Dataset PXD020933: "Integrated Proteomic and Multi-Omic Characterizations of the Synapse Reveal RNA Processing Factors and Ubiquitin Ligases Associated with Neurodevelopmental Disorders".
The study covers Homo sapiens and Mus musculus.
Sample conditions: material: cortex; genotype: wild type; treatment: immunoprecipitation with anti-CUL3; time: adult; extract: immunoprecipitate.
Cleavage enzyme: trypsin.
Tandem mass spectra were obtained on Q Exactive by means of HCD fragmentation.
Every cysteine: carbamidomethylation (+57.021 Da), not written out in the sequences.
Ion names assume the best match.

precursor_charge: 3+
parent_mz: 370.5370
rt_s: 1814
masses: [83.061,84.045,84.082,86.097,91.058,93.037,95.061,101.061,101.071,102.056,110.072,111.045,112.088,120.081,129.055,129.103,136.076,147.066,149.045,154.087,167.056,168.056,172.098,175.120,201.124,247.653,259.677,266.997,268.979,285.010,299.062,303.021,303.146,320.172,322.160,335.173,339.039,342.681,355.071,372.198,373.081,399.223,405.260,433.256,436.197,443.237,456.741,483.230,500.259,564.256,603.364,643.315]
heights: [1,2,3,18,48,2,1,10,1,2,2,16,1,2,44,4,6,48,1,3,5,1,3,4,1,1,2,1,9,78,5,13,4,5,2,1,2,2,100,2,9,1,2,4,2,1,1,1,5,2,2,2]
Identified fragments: 175.120 y1 +R; 436.197 y3 +NM(+15.99); 564.256 y5 +GA; 320.172 b2 +YR; 433.256 b3 +I; 603.364 b5 +IG; 372.198 y3-CH4SO; 443.237 y4-CH4SO; 500.259 y5-CH4SO; 303.146 b2-NH3; 405.260 a3; 86.097 imm L/I; 112.088 imm R-NH3; 136.076 imm Y
Potential peptides: {"YRIIGANM(+15.99)R": "90%"}
PTMs: oxidation on M8
Mass error: +7.2 ppm
Share of listed intensity explained: 12%
Cleavages seen: 6 of 8